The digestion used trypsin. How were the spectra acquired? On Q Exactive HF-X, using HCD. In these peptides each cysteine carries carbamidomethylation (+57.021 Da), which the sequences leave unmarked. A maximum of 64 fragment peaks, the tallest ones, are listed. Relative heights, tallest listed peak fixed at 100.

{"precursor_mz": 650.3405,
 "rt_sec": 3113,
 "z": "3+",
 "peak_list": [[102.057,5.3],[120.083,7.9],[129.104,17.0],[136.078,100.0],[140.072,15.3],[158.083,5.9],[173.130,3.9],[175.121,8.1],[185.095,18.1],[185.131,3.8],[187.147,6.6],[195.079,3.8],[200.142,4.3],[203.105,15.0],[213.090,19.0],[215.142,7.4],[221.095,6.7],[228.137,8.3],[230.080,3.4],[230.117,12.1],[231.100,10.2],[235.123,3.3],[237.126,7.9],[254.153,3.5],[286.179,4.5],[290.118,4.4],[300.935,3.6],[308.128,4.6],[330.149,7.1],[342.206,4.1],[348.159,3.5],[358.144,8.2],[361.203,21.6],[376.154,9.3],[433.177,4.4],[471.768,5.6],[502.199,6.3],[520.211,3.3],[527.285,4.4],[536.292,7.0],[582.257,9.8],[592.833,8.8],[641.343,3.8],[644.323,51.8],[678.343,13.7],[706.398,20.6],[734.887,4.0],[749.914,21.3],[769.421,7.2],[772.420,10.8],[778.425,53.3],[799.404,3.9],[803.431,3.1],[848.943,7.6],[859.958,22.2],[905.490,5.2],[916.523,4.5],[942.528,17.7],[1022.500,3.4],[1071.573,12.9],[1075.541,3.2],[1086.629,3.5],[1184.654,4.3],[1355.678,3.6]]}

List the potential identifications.
ETYGSLNLEGLKPGEWR
Match confidence: near certain
Alternatives: -

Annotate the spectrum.
136.078  imm Y
778.425  y14++
644.323  y5
859.958  y15++
361.203  y2
749.914  y13++
706.398  y12++
213.090  b2-H2O
942.528  y8
203.105  a2
1071.573  y9
772.420  y6
231.100  b2
376.154  b3-H2O
592.833  y10++
228.137  internal LN
175.121  y1
769.421  y14-H2O++
536.292  y9++
221.095  internal YG
471.768  y8++
102.057  a1
308.128  internal YGS
433.177  b4-H2O
290.118  internal YGS-H2O
527.285  y9-H2O++
1184.654  y10
200.142  internal LN-CO
641.343  y11-NH3++
520.211  b5-H2O

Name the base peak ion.
m/z 136.078 represents imm Y, namely the immonium ion of tyrosine.

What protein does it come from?
Pseudouridine synthase (RAK27_17460, A0AAW9KBC3, Carnobacterium maltaromaticum), residues 207 to 223.